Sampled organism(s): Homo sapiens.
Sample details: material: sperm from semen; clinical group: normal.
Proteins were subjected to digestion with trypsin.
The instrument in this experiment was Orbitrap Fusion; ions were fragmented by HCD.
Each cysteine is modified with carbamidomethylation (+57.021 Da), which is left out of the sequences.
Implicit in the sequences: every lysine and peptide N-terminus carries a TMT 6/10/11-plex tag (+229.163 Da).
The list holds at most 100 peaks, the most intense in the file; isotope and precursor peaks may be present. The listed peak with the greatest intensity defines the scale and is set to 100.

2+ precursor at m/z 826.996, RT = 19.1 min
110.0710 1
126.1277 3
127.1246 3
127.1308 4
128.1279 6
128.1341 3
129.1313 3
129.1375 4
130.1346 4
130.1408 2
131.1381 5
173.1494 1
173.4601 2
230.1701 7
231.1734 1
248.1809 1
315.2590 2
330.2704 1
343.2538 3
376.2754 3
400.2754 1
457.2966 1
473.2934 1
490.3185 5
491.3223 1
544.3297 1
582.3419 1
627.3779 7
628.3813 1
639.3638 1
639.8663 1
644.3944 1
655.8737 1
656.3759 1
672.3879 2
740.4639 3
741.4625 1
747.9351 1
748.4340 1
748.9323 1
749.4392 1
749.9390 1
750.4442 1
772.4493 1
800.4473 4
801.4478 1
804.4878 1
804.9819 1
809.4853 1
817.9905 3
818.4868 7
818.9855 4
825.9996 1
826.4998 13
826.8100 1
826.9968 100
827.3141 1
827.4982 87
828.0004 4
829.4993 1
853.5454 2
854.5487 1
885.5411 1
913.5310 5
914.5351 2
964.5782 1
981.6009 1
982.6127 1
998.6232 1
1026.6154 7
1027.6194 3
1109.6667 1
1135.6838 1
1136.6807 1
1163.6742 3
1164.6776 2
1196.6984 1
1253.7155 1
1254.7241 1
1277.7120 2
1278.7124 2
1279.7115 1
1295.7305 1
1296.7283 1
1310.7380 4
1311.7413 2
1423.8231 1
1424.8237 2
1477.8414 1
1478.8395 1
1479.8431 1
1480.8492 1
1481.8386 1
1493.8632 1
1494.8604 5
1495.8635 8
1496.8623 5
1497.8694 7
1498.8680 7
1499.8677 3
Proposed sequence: LGGSQQLLHNK
Assignment confidence: 0.99
Molecular formula: C67[13C]8H127N19[15N]2O20
Theoretical neutral mass: 1651.9775 Da
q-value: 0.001
Protein match: Semenogelin-1 (SEMG1, P04279)
Location: 100-110
Protein's organism: Homo sapiens
Observed mass: 1651.977 Da
Order not shown by the fragments: none
Peak annotations: 376.2754 (y1) | 490.3185 (y2) | 627.3779 (y3) | 740.4639 (y4) | 853.5454 (y5) | 981.6009 (y6) | 1109.6667 (y7) | 1196.6984 (y8) | 1253.7155 (y9) | 1310.7380 (y10) | 655.8737 (y10++) | 343.2538 (b1) | 400.2754 (b2) | 457.2966 (b3) | 544.3297 (b4) | 672.3879 (b5) | 800.4473 (b6) | 913.5310 (b7) | 1026.6154 (b8) | 1163.6742 (b9) | 582.3419 (b9++) | 1277.7120 (b10) | 639.3638 (b10++) | 473.2934 (y2-NH3) | 964.5782 (y6-NH3) | 315.2590 (a1) | 644.3944 (a5) | 772.4493 (a6) | 885.5411 (a7) | 998.6232 (a8) | 1135.6838 (a9) | 817.9905 (parent-H2O++) | 818.4868 (parent-NH3++) | 826.9968 (parent++) | 110.0710 (Imm-H) | 230.1701 (intact tag) | 126.1277 (reporter ion) | 127.1246 (reporter ion) | 127.1308 (reporter ion) | 128.1279 (reporter ion) | 128.1341 (reporter ion) | 129.1313 (reporter ion) | 129.1375 (reporter ion) | 130.1346 (reporter ion) | 130.1408 (reporter ion) | 131.1381 (reporter ion) | 231.1734 (intact tag isotope) | 491.3223 (y2 isotope) | 628.3813 (y3 isotope) | 639.8663 (b10++ isotope) | 656.3759 (y10++ isotope) | 741.4625 (y4 isotope) | 801.4478 (b6 isotope) | 818.9855 (parent-NH3++ isotope) | 827.4982 (parent++ isotope) | 828.0004 (parent++ 2nd isotope) | 854.5487 (y5 isotope) | 914.5351 (b7 isotope) | 982.6127 (y6 isotope) | 1027.6194 (b8 isotope) | 1136.6807 (a9 isotope) | 1164.6776 (b9 isotope) | 1254.7241 (y9 isotope) | 1278.7124 (b10 isotope) | 1279.7115 (b10 2nd isotope) | 1311.7413 (y10 isotope)